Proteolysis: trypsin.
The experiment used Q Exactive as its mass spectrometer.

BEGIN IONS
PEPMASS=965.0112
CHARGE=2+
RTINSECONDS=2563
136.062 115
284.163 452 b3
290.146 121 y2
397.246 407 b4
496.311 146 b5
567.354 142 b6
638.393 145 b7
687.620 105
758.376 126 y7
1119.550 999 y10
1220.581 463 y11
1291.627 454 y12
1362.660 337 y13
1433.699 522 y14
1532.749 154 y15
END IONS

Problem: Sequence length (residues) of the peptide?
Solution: Its length is 19 residues.

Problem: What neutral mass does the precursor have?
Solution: 1928.008 Da, calculated as (m/z − 1.00728) × 2.

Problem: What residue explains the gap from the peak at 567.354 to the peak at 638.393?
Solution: Between the peaks lies a gap of 71.039, matching alanine (A), for which the residue mass is 71.037.

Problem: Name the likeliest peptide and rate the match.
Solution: SPVLVAAATPYTPAGKDDR [very high]

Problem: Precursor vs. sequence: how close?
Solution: That is an error of +3.9 ppm, since the calculated m/z is 965.0074.